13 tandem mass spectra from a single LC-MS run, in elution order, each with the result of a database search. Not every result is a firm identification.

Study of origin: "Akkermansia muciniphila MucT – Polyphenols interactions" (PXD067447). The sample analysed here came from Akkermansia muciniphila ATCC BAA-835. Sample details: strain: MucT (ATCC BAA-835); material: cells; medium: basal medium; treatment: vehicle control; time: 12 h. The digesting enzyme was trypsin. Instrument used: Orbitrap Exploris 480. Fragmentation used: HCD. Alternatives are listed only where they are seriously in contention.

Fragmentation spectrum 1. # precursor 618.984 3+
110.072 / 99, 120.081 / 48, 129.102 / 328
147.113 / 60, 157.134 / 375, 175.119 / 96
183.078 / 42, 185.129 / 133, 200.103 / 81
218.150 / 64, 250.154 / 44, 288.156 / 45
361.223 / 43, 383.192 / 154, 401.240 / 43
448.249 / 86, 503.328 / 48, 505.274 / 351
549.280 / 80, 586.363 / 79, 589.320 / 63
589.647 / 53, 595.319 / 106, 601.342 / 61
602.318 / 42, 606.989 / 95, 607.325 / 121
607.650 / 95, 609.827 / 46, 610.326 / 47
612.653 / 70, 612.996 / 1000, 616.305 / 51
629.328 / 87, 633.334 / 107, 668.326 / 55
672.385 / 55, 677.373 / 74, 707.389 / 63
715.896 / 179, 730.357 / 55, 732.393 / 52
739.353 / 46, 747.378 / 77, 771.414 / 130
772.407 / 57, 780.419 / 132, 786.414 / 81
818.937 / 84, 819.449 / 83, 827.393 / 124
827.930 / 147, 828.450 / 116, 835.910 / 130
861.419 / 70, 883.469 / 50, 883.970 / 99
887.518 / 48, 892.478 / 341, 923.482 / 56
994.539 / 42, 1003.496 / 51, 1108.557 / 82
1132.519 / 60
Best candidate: ALAN[-17.0265]EIKEAANNQGSSVR
How sure: 70%
Not ruled out: anything else (prob. 30%)
Peak identities: 175.119 = y1+, 361.223 = y3+, 448.249 = y4+, 505.274 = y5+, 633.334 = y6+, 747.378 = y7+, 861.419 = y8+, 1003.496 = y10+, 1132.519 = y11+, 835.910 = y16++, 185.129 = b2+, 595.319 = b6+, 923.482 = b9+, 994.539 = b10+, 1108.557 = b11+, 616.305 = y6-NH3+, 730.357 = y7-NH3+, 827.393 = y16-NH3++, 739.353 = b15-NH3++, 157.134 = a2+

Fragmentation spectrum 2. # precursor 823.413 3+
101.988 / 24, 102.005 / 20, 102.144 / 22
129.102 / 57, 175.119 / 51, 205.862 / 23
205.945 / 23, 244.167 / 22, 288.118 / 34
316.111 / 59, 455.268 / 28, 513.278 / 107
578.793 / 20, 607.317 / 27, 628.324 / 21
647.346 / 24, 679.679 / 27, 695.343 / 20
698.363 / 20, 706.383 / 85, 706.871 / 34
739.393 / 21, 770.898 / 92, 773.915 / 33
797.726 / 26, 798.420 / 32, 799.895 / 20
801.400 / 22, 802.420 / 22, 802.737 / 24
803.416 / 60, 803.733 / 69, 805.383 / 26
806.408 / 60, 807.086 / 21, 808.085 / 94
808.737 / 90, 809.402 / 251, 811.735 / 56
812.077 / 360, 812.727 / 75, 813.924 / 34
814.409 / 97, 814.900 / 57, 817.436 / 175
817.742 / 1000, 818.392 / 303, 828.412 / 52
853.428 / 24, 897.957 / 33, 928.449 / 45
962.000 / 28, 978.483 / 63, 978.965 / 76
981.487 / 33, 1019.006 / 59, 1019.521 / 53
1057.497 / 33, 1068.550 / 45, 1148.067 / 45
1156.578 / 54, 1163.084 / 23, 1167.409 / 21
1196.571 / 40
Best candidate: [+26.0157]-CWVNKRDEVVSQQNSRPSGPR
How sure: 40%
Not ruled out: anything else (prob. 60%)
Peak identities: 175.119 = y1+, 513.278 = y5+, 607.317 = y11++, 706.383 = y13++, 770.898 = y14++, 828.412 = y15++, 316.111 = b2+, 928.449 = b7+, 1057.497 = b8+, 1156.578 = b9+, 578.793 = b9++, 628.324 = b10++, 799.895 = b13++, 978.483 = b16++, 739.393 = y7-NH3+, 853.428 = y8-NH3+, 981.487 = y9-NH3+, 1196.571 = y11-NH3+, 897.957 = y16-NH3++, 962.000 = y17-NH3++, 1019.006 = y18-NH3++, 1068.550 = y19-NH3++, 288.118 = a2+, 817.742 = precursor-NH3+++

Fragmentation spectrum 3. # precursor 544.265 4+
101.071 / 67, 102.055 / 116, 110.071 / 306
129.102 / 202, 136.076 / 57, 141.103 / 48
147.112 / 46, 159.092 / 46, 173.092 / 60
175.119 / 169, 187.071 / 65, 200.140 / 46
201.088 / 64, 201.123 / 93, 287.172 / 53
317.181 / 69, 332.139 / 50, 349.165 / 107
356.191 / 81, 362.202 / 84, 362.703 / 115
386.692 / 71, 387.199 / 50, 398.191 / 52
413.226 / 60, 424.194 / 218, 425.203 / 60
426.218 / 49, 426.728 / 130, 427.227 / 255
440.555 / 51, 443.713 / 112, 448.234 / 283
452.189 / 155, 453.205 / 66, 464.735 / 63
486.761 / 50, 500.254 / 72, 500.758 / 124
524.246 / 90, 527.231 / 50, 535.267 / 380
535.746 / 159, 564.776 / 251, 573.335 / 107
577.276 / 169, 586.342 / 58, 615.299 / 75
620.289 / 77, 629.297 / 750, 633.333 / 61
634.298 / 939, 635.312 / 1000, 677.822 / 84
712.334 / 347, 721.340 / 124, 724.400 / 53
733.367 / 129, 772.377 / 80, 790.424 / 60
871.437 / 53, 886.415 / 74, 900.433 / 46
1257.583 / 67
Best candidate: DLSHAPLHGAEEPSVGEVC[+71.0371]R
How sure: 90%
Not ruled out: none found
Peak identities: 175.119 = y1+, 349.165 = y2+, 448.234 = y3+, 577.276 = y4+, 634.298 = y5+, 733.367 = y6+, 453.205 = b4+, 524.246 = b5+, 871.437 = b8+, 464.735 = b9++, 500.254 = b10++, 564.776 = b11++, 1257.583 = b12+, 629.297 = b12++, 677.822 = b13++, 721.340 = b14++, 332.139 = y2-NH3+, 900.433 = y8-NH3+, 712.334 = b14-H2O++, 201.123 = a2+, 173.092 = internal AE-CO, 187.071 = internal GE, 201.088 = internal AE, 102.055 = immonium E, 110.071 = immonium H

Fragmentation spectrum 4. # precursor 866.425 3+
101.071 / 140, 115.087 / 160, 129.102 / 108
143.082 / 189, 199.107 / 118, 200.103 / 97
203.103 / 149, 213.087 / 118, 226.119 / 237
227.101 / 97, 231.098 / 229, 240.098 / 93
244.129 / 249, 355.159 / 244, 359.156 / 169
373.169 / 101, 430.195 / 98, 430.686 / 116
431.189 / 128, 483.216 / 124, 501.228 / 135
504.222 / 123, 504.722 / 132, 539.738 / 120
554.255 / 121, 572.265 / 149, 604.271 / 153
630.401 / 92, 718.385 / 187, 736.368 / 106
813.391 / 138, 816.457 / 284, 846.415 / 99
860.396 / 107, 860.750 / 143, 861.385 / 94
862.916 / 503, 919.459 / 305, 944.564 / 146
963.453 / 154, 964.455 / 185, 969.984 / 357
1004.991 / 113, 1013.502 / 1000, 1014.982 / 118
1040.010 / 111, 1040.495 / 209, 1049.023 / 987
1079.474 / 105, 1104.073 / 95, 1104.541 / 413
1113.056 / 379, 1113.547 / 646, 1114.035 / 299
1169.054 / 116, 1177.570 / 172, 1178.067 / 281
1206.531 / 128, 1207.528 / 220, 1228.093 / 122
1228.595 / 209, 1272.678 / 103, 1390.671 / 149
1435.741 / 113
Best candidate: AATEQASTIC[+71.0371]DYAQEKGEVIRDK
How sure: 75%
Not ruled out: anything else (prob. 25%)
Peak identities: 630.401 = y5+, 816.457 = y7+, 944.564 = y8+, 1272.678 = y11+, 1435.741 = y12+, 718.385 = y12++, 862.916 = y14++, 919.459 = y15++, 969.984 = y16++, 1013.502 = y17++, 1049.023 = y18++, 1113.056 = y19++, 1177.570 = y20++, 1228.093 = y21++, 143.082 = b2+, 244.129 = b3+, 373.169 = b4+, 501.228 = b5+, 572.265 = b6+, 129.102 = y1-H2O+, 1004.991 = y17-NH3++, 1040.010 = y18-H2O++, 1040.495 = y18-NH3++, 1104.541 = y19-NH3++, 1169.054 = y20-NH3++, 226.119 = b3-H2O+, 355.159 = b4-H2O+, 483.216 = b5-H2O+, 554.255 = b6-H2O+, 115.087 = a2+, 860.750 = precursor-NH3+++, 200.103 = internal QA, 203.103 = internal TE-CO, 213.087 = internal TE-H2O, 231.098 = internal TE, 359.156 = internal TEQ, 430.195 = internal ATEQ, 101.071 = immonium Q, 1178.067 = y20++ iso1, 1228.595 = y21++ iso1

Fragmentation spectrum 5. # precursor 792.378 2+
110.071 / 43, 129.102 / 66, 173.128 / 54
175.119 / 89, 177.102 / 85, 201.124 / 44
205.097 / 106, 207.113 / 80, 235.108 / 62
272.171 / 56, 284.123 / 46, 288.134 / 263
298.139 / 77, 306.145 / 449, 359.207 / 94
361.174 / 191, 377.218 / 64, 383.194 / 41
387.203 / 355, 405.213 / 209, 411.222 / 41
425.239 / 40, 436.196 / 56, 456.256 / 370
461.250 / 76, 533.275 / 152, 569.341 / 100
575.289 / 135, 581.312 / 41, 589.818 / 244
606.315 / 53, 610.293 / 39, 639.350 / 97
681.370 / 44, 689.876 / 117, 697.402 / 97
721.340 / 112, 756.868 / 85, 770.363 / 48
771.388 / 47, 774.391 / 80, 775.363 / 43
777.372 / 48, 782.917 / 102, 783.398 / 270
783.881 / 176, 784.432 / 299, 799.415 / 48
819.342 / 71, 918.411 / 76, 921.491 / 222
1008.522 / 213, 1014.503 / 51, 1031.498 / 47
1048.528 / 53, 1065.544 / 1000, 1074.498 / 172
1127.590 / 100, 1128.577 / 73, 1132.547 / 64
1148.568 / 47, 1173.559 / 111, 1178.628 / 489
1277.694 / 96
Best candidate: SFAETLVDREC[+71.0371]SR
How sure: 75%
Not ruled out: anything else (prob. 25%)
Peak identities: 175.119 = y1+, 436.196 = y3+, 721.340 = y5+, 1048.528 = y8+, 575.289 = y9++, 235.108 = b2+, 306.145 = b3+, 1148.568 = b10+, 819.342 = y6-NH3+, 918.411 = y7-NH3+, 1031.498 = y8-NH3+, 1132.547 = y9-NH3+, 288.134 = b3-H2O+, 207.113 = a2+

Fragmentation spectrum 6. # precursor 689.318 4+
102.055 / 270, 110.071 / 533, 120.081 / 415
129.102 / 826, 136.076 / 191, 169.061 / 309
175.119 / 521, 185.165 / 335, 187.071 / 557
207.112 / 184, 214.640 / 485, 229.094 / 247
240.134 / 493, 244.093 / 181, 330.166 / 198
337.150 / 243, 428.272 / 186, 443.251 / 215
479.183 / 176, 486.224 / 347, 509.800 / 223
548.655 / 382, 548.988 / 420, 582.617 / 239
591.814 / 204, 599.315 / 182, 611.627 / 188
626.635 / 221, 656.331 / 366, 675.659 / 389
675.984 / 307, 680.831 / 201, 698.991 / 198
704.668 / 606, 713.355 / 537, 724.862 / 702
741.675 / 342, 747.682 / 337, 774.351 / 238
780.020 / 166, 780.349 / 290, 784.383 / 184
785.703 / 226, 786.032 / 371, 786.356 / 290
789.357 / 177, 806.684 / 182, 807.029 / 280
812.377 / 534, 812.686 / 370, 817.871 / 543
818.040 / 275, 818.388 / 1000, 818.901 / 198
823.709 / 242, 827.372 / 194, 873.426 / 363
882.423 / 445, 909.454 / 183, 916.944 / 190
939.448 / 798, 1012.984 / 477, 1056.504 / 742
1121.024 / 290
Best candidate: EGVNNESFNEWHERDVVNLC[+71.0371]HR
How sure: 75%
Not ruled out: anything else (prob. 25%)
Peak identities: 175.119 = y1+, 486.224 = y3+, 599.315 = y4+, 713.355 = y5+, 591.814 = y9++, 656.331 = y10++, 724.862 = y11++, 882.423 = y13++, 939.448 = y14++, 626.635 = y14+++, 1012.984 = y15++, 675.659 = y15+++, 1056.504 = y16++, 704.668 = y16+++, 1121.024 = y17++, 747.682 = y17+++, 785.703 = y18+++, 823.709 = y19+++, 187.071 = b2+, 873.426 = y13-H2O++, 169.061 = b2-H2O+, 102.055 = a1+, 229.094 = internal NN, 244.093 = internal NE, 110.071 = immonium H, 120.081 = immonium F, 786.032 = y18+++ iso1

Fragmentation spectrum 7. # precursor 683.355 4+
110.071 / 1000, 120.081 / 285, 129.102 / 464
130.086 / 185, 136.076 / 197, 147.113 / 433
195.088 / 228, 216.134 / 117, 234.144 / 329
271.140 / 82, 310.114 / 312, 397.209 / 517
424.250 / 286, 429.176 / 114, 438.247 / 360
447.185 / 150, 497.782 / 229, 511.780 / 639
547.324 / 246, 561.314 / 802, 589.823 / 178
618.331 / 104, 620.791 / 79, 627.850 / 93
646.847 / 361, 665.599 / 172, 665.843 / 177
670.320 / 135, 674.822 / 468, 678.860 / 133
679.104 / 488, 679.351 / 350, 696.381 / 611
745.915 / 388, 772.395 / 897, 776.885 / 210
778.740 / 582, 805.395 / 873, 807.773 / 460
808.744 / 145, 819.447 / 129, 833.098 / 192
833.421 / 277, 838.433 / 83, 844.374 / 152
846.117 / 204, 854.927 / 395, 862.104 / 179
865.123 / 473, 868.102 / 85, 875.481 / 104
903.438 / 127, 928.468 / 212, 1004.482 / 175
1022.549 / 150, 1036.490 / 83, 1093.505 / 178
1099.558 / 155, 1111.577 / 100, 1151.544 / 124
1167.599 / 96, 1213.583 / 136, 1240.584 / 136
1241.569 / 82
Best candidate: HGDKRAPIFVGGGVVFGPRPC[+71.0371]DYSK
How sure: 70%
Not ruled out: anything else (prob. 30%)
Peak identities: 147.113 = y1+, 234.144 = y2+, 397.209 = y3+, 1036.490 = y8+, 1093.505 = y9+, 1240.584 = y10+, 620.791 = y10++, 670.320 = y11++, 776.885 = y14++, 805.395 = y15++, 854.927 = y16++, 928.468 = y17++, 807.773 = y22+++, 846.117 = y23+++, 865.123 = y24+++, 195.088 = b2+, 310.114 = b3+, 875.481 = b8+, 438.247 = b8++, 1022.549 = b9+, 511.780 = b9++, 561.314 = b10++, 589.823 = b11++, 618.331 = b12++, 646.847 = b13++, 696.381 = b14++, 745.915 = b15++, 819.447 = b16++, 1167.599 = b22++, 778.740 = b22+++, 833.098 = b23+++, 862.104 = b24+++, 129.102 = y1-H2O+, 130.086 = y1-NH3+, 216.134 = y2-H2O+, 678.860 = precursor-H2O++++, 679.104 = precursor-NH3++++, 271.140 = internal VGGG, 110.071 = immonium H, 120.081 = immonium F, 136.076 = immonium Y, 679.351 = precursor-NH3++++ iso1

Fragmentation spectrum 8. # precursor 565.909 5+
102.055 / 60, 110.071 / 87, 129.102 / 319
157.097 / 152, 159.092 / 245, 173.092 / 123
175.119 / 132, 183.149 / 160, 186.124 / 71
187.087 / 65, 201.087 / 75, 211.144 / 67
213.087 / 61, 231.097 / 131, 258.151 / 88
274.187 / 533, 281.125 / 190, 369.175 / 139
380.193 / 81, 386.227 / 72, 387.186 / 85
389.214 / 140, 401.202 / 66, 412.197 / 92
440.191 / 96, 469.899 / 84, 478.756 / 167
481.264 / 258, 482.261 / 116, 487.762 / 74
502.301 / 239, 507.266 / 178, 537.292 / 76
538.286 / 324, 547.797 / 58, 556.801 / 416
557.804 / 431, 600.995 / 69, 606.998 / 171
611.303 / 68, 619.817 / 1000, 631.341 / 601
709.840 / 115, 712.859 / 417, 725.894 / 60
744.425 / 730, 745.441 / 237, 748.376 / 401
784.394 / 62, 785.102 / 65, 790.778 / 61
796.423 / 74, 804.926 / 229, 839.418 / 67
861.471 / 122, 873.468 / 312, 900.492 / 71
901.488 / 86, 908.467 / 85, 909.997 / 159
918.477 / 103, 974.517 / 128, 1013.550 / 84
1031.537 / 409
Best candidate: VGN[-17.0265]AMPLKNVPLGTSVHNIEIRPGSGGK
How sure: 20%
Not ruled out: VGNAMPLKN[-17.0265]VPLGTSVHNIEIRPGSGGK (prob. 20%); anything else (prob. 60%)
Peak identities (top candidate): 386.227 = y8++, 900.492 = y9+, 725.894 = y14++, 804.926 = y16++, 861.471 = y17++, 909.997 = y18++, 606.998 = y18+++, 790.778 = y23+++, 157.097 = b2+, 908.467 = b9+, 186.124 = y2-H2O+, 796.423 = y16-NH3++, 901.488 = y18-NH3++, 129.102 = a2+, 102.055 = immonium E, 110.071 = immonium H

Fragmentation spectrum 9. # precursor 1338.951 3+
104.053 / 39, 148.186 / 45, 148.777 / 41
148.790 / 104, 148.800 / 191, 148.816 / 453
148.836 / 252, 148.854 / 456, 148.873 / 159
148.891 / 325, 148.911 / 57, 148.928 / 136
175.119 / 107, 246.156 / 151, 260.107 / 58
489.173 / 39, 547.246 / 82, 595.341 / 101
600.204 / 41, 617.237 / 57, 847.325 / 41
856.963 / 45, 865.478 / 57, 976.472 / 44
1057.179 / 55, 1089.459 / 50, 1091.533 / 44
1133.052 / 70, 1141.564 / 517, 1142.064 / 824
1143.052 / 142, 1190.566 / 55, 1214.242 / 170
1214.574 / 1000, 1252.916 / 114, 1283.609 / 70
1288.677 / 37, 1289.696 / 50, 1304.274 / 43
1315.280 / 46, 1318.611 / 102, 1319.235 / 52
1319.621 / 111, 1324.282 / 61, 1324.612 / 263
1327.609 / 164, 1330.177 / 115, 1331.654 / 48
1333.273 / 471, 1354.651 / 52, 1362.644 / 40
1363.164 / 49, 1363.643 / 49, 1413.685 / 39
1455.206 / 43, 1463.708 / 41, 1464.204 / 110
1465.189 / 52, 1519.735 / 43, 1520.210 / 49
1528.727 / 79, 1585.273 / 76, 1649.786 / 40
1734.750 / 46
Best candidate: MQDNQTELETTAAANDTSC[+71.0371]SCPSARELAVTRFQQAR
How sure: 35%
Not ruled out: anything else (prob. 65%)
Peak identities: 175.119 = y1+, 246.156 = y2+, 595.341 = y10++, 865.478 = y15++, 1141.564 = y20++, 1362.644 = y25++, 1463.708 = y27++, 1214.242 = y33+++, 260.107 = b2+, 489.173 = b4+, 617.237 = b5+, 847.325 = b7+, 1089.459 = b9+, 856.963 = y15-NH3++, 1133.052 = y20-NH3++, 1190.566 = y21-NH3++, 1318.611 = y24-NH3++, 1455.206 = y27-NH3++, 1519.735 = y28-NH3++, 600.204 = b5-NH3+, 1333.273 = precursor-NH3+++, 104.053 = immonium M, 1142.064 = y20++ iso1, 1464.204 = y27++ iso1

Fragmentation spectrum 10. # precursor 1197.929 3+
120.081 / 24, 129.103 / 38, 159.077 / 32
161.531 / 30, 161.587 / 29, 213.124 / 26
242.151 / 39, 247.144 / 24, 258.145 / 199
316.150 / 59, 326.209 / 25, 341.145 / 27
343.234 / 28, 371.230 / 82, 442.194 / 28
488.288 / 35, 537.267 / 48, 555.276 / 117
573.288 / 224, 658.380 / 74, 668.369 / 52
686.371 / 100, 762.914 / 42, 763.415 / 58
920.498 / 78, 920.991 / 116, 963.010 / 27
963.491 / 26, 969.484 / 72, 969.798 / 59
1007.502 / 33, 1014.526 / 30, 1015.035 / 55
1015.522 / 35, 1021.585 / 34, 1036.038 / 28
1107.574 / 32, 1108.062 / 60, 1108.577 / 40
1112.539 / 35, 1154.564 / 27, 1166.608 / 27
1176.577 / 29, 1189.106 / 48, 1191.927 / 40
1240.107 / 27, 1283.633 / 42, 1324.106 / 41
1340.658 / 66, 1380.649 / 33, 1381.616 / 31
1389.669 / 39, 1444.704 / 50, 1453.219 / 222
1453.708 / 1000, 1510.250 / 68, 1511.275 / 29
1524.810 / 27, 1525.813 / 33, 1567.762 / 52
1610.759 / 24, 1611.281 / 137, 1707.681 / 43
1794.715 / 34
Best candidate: unknown

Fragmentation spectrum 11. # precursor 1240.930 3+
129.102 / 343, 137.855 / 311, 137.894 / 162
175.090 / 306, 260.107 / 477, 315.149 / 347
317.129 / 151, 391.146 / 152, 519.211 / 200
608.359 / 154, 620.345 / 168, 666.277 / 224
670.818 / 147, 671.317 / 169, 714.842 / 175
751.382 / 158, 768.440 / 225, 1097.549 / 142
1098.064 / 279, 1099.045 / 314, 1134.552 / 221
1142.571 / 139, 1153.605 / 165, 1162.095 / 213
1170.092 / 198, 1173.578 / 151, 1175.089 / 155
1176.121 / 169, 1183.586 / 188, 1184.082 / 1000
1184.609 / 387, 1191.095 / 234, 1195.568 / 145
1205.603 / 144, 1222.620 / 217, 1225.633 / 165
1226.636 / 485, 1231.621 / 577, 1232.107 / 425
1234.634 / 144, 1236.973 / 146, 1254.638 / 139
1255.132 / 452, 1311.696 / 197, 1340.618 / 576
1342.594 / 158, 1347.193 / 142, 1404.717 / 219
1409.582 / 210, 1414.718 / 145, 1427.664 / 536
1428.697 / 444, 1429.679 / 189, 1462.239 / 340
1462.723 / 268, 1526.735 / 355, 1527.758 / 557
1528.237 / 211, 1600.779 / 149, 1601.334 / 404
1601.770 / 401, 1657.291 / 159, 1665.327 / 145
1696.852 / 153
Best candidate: AMGMQFMDDAIWQKLQQ[+0.9840]GIVSPEEAYMKCIEK isolated at M+1
How sure: 40%
Not ruled out: AMGMQFMDDAIWQKLQ[+0.9840]QGIVSPEEAYMKCIEK isolated at M+1 (prob. 40%); AMGMQFMDDAIWQ[+0.9840]KLQQGIVSPEEAYMKCIEK isolated at M+1 (prob. 10%)
Peak identities (top candidate): 620.345 = y5+, 751.382 = y6+, 1340.618 = y11+, 670.818 = y11++, 1427.664 = y12+, 1526.735 = y13+, 1696.852 = y15+, 1098.064 = y19++, 1162.095 = y20++, 1255.132 = y21++, 1311.696 = y22++, 1347.193 = y23++, 1404.717 = y24++, 1462.239 = y25++, 1527.758 = y26++, 1665.327 = y28++, 260.107 = b3+, 391.146 = b4+, 519.211 = b5+, 666.277 = b6+, 129.102 = y1-H2O+, 175.090 = a2+, 317.129 = internal GMQ, 671.317 = y11++ iso1

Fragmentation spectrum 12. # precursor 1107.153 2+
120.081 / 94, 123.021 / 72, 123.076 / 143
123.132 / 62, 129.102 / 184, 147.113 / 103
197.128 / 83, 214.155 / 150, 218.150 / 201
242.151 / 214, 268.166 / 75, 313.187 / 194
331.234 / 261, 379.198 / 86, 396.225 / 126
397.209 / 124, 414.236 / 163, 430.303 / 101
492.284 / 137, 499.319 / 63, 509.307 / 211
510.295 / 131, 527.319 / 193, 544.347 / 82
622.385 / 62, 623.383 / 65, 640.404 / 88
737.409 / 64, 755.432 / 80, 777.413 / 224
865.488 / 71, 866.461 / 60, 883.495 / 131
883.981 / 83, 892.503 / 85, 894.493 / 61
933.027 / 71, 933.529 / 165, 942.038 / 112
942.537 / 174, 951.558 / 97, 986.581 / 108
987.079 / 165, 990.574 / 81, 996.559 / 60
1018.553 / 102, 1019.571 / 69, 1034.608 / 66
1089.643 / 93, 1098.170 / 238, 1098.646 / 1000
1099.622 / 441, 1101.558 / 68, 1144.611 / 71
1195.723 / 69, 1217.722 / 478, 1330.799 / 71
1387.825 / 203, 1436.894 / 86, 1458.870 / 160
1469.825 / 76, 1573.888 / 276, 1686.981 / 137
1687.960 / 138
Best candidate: no confident match

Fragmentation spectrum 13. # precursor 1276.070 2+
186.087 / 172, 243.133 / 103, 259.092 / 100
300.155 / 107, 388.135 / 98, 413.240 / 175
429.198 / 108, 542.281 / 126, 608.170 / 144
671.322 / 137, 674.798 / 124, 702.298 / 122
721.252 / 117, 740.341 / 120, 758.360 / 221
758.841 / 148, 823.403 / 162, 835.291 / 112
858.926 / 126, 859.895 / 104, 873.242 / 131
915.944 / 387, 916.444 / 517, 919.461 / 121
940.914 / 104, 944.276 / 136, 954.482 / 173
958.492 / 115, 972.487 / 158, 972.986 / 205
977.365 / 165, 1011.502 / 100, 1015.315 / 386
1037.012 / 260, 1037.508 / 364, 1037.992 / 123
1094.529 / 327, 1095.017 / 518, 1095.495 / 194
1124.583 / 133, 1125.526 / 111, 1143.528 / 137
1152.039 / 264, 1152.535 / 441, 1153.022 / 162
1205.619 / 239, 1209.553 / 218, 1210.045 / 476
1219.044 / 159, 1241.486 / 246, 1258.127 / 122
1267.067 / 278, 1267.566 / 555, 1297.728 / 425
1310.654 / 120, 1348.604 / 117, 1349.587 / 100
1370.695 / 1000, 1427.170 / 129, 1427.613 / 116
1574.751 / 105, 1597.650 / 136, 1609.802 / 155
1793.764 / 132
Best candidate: LGLEEESPVGLADLIAANIEDDDD + a calcium ion in place of two protons (+37.947 Da) (site open)
How sure: 90%
Not ruled out: none found
Peak identities: 608.170 = y5+, 721.252 = y6+, 835.291 = y7+, 977.365 = y9+, 1597.650 = y15+, 1793.764 = y17+, 413.240 = b4+, 542.281 = b5+, 671.322 = b6+, 758.360 = b7+, 954.482 = b9+, 1011.502 = b10+, 1124.583 = b11+, 1348.604 = b13+, 1574.751 = b15+, 740.341 = b7-H2O+, 1267.067 = precursor-H2O++, 1267.566 = precursor-NH3++, 300.155 = internal GLE, 388.135 = internal EEE, 429.198 = internal GLEE